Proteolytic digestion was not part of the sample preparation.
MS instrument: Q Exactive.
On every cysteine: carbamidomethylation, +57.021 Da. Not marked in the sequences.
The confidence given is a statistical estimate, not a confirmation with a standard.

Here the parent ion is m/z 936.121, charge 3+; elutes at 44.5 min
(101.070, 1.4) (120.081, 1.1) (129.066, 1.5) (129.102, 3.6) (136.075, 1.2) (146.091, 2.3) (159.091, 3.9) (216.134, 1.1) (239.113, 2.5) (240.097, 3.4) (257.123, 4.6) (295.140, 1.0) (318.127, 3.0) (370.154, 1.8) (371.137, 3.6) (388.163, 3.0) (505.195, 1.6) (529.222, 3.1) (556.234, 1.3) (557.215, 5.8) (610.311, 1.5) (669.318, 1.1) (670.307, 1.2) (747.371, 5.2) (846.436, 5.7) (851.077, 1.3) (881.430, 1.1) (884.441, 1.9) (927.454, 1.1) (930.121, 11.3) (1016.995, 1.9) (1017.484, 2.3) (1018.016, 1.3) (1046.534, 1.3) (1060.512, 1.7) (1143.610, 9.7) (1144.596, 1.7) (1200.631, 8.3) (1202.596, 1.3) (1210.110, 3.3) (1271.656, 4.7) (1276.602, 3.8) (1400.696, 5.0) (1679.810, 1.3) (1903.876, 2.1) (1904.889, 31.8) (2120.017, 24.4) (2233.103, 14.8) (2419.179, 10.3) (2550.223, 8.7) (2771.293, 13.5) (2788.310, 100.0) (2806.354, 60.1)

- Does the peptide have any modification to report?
  Negative.

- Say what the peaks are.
  101.070 is a1+, 120.081 is imm F, 129.066 is internal AG, 136.075 is imm Y, 159.091 is imm W, 216.134 is internal SK, 239.113 is b2-H2O+, 240.097 is b2-NH3+, 257.123 is b2+, 318.127 is internal MW, 370.154 is b3-H2O+, 371.137 is b3-NH3+, 388.163 is b3+, 505.195 is internal PEYD, 556.234 is b4-H2O+, 557.215 is b4-NH3+, 610.311 is y4+, 669.318 is b5-H2O+, 747.371 is y5+, 846.436 is y6+, 884.441 is b7-H2O+, 930.121 is prec-H2O+++, 1016.995 is y17++, 1060.512 is y18++, 1143.610 is y9+, 1200.631 is y10+, 1271.656 is y11+, 1400.696 is y12+, 1904.889 is y16+, 2120.017 is y18+, 2233.103 is y19+, 2419.179 is y20+, 2550.223 is y21+, 2806.354 is prec+

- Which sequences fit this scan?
  QQMWISKPEYDEAGPSIVHRKCF
Probability correct: 99%

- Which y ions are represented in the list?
  y4, y5, y6, y9, y10, y11, y12, y16, y17, y18, y19, y20 and y21.

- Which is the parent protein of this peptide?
  Actin, gamma-enteric smooth muscle (Actg2, P63268), residues 354 to 376.